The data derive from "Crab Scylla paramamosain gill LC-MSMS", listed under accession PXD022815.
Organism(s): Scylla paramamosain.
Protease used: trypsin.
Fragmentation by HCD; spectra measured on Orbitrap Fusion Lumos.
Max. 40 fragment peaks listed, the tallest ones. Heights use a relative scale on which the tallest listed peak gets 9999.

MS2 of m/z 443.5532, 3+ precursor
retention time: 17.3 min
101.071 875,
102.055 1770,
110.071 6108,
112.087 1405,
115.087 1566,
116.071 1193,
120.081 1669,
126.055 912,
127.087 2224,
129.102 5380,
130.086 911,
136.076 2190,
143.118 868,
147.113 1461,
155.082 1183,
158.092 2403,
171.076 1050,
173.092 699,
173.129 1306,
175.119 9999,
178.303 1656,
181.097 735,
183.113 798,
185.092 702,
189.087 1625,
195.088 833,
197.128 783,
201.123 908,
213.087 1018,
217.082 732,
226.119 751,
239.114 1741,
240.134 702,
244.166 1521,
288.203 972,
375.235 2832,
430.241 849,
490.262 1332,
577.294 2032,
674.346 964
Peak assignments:
102.06 immonium E
110.07 immonium H
112.09 immonium R-NH3
158.09 y1-NH3
173.13 int LS-CO
175.12 y1
183.11 int LS-H2O
185.09 int SP
189.09 a2
201.12 int LS
217.08 b2
239.11 int TH
288.20 y2
375.24 y3
490.26 y4
577.29 y5
674.35 y6
Ranked matches:
#1 SETHLSPSDSIR: near certain
Mods: none | Calculated mass: 1327.6368 Da | Share of listed intensity explained: 55% | Backbone bonds with an ion: 7 of 11 | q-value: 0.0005 | Protein match: Uncharacterized protein (O3P69_001180, A0AAW0UUA7) | Location: 45-56 | Measured neutral mass: 1327.638 Da